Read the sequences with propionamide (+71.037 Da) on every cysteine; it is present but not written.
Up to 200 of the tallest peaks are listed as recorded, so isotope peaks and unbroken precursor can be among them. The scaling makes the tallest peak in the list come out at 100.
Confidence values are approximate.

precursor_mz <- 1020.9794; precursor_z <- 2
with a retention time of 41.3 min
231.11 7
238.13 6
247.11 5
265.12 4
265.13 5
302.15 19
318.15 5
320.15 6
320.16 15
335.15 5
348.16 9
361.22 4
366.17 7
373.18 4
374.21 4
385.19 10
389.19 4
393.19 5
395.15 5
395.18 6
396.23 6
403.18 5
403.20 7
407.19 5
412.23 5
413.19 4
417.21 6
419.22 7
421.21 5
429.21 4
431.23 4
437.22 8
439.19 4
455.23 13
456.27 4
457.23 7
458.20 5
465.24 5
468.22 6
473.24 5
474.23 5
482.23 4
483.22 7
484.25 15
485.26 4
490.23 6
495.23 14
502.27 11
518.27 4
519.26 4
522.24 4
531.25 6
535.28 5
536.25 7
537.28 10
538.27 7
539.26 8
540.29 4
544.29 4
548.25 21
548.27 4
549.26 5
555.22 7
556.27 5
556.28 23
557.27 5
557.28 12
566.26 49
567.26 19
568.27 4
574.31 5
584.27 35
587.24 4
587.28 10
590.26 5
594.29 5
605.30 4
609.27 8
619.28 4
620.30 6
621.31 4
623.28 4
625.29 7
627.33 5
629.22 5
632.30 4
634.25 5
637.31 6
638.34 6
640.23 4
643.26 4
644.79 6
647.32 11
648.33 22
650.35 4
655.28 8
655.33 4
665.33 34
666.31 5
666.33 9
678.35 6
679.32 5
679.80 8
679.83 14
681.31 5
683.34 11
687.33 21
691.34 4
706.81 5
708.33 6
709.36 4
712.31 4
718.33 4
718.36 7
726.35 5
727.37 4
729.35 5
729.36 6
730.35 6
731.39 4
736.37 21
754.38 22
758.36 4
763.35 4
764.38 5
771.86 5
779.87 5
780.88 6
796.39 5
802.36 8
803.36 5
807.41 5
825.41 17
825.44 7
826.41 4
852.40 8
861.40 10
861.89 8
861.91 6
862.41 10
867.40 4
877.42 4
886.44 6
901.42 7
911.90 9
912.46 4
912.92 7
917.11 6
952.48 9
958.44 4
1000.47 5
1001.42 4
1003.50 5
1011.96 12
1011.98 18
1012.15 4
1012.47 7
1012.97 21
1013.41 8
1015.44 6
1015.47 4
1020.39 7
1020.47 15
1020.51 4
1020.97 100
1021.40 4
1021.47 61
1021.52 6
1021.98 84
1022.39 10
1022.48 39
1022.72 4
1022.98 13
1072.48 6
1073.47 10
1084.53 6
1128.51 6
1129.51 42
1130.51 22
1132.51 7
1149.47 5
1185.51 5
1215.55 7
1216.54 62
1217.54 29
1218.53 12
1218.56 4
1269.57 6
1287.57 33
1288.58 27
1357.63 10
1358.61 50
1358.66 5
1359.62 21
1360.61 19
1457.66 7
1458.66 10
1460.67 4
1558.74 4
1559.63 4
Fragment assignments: 247.11 (int. TY-H2O); 265.12 (int. TY); 302.15 (b3-H2O); 320.16 (b3); 366.17 (int. TYT); 412.23 (y3); 465.24 (int. TYTV); 482.23 (y4-NH3); 483.22 (b4); 538.27 (y5-H2O); 539.26 (y5-NH3); 556.28 (y5); 557.28 (y5 13C); 566.26 (b5-H2O); 567.26 (b5-H2O 13C); 568.27 (b5-H2O 13C2); 584.27 (b5); 665.33 (b6-H2O); 666.33 (b6-H2O 13C); 683.34 (b6); 687.33 (y6); 729.35 (y16 2+); 736.37 (b7-H2O); 754.38 (b7); 779.87 (y17 2+); 802.36 (y7); 803.36 (y7 13C); 807.41 (b8-H2O); 825.41 (b8); 826.41 (b8 13C); 852.40 (y18-H2O 2+); 861.40 (y18 2+); 901.42 (y8); 912.46 (b9); 958.44 (y9); 1011.98 (precursor-H2O 2+); 1012.47 (precursor-H2O 2+ 13C); 1015.44 (y10); 1020.97 (precursor 2+); 1021.47 (precursor 2+ 13C); 1021.98 (precursor 2+ 13C2); 1022.48 (precursor 2+ 13C3); 1072.48 (y11); 1129.51 (y12); 1130.51 (y12 13C); 1216.54 (y13); 1217.54 (y13 13C); 1269.57 (y14-H2O); 1287.57 (y14); 1288.58 (y14 13C); 1358.61 (y15); 1359.62 (y15 13C); 1360.61 (y15 13C2); 1457.66 (y16); 1458.66 (y16 13C); 1558.74 (y17)
First choice: AFTYTVAASGGGGVN(+0.98)MGSHQK
Est. probability: 0.99
Runners-up: none
Calculated monoisotopic mass: 2039.9371 Da
Precursor mass error: +3.5 ppm
Backbone bonds with an ion: 15 of 20
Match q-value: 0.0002
Protein match: Gamma-adducin (ADD3, Q9UEY8)
Position in protein: 343-363
Protein's organism: Homo sapiens
Observed mass: 2039.944 Da

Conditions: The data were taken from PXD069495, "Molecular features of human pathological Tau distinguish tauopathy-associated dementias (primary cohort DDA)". The sample derives from Homo sapiens. Sample details: material: cerebral cortex; clinical group: chronic traumatic encephalopathy; extract: sarkosyl-insoluble fraction. The proteins were cleaved with trypsin. Instrument = timsTOF Pro.